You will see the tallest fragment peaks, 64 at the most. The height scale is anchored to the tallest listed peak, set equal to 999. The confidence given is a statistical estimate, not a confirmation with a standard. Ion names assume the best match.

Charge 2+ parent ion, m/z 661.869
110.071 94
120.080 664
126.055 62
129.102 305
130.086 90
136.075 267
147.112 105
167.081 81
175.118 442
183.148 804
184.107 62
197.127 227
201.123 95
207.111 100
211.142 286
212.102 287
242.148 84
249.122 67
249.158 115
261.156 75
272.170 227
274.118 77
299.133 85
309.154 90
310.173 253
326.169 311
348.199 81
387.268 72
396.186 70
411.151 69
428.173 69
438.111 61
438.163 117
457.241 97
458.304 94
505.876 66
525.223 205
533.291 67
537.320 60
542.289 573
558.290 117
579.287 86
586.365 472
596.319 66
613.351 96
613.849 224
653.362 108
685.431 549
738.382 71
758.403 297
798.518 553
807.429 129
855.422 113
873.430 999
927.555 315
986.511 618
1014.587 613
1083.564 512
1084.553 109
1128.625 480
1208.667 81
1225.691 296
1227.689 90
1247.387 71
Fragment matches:
| m/z | ion |
|---|---|
| 175.118 | y1 |
| 387.268 | y3 |
| 458.304 | y4 |
| 586.365 | y5 |
| 685.431 | y6 |
| 798.518 | y7 |
| 927.555 | y8 |
| 1014.587 | y9 |
| 1128.625 | y10 |
| 1225.691 | y11 |
| 613.351 | y11++ |
| 309.154 | b3 |
| 396.186 | b4 |
| 525.223 | b5 |
| 1208.667 | y11-NH3 |
| 653.362 | prec-NH3++ |
| 299.133 | internal PNS |
| 428.173 | internal PNSE |
Potential peptides:
  PPNSELVQAVLR - 99%
Elemental formula: C58H99N17O18
Neutral mass: 1321.723 Da

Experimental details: The material is from Homo sapiens. For these spectra the fragmentation method was HCD.